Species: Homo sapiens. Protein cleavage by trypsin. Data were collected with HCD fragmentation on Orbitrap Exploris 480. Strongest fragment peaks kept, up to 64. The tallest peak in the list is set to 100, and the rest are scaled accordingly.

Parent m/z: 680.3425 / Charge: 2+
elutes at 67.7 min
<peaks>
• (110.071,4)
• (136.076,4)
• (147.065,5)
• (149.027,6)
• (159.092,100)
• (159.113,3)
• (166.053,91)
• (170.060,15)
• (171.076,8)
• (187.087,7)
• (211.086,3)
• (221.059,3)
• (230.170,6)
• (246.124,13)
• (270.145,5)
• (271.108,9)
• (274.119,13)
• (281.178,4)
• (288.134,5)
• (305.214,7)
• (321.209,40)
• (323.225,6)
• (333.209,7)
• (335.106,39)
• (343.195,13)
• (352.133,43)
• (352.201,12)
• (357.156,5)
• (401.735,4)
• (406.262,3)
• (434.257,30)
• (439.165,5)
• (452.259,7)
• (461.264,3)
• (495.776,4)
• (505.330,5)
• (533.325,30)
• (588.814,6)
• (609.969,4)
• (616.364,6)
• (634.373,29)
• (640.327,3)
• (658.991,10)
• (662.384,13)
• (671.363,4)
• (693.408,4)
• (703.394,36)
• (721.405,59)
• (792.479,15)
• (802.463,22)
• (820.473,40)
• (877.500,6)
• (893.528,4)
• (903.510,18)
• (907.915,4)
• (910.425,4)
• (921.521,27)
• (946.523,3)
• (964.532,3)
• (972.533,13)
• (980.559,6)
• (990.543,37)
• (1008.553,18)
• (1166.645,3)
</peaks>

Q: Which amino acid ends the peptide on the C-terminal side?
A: Methionine, symbol M.

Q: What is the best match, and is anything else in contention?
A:
#1 [+304.2071]-EVTSVTSWM[+15.9949], very high, 99%

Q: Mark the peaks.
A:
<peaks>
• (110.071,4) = ?
• (136.076,4) = ?
• (147.065,5) = ?
• (149.027,6) = ?
• (159.092,100) = immonium W
• (159.113,3) = ?
• (166.053,91) = y1
• (170.060,15) = ?
• (171.076,8) = ?
• (187.087,7) = ?
• (211.086,3) = ?
• (221.059,3) = ?
• (230.170,6) = ?
• (246.124,13) = int. SW-CO
• (270.145,5) = ?
• (271.108,9) = ?
• (274.119,13) = int. SW
• (281.178,4) = ?
• (288.134,5) = y2-CH4SO
• (305.214,7) = intact tag
• (321.209,40) = ?
• (323.225,6) = ?
• (333.209,7) = ?
• (335.106,39) = ?
• (343.195,13) = ?
• (352.133,43) = y2
• (352.201,12) = ?
• (357.156,5) = ?
• (401.735,4) = ?
• (406.262,3) = a1
• (434.257,30) = b1
• (439.165,5) = y3
• (452.259,7) = ?
• (461.264,3) = ?
• (495.776,4) = ?
• (505.330,5) = a2
• (533.325,30) = b2
• (588.814,6) = ?
• (609.969,4) = ?
• (616.364,6) = b3-H2O
• (634.373,29) = b3
• (640.327,3) = ?
• (658.991,10) = ?
• (662.384,13) = ?
• (671.363,4) = ?
• (693.408,4) = a4
• (703.394,36) = b4-H2O
• (721.405,59) = b4
• (792.479,15) = a5
• (802.463,22) = b5-H2O
• (820.473,40) = b5
• (877.500,6) = ?
• (893.528,4) = a6
• (903.510,18) = b6-H2O
• (907.915,4) = ?
• (910.425,4) = ?
• (921.521,27) = b6
• (946.523,3) = ?
• (964.532,3) = ?
• (972.533,13) = ?
• (980.559,6) = a7
• (990.543,37) = b7-H2O
• (1008.553,18) = b7
• (1166.645,3) = ?
</peaks>

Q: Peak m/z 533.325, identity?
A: m/z 533.325 is due to b2, that is, the first 2 residues (EV), charge 1+.

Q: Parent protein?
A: Sorting nexin-14 (SNX14, Q9Y5W7), residues 938 to 946.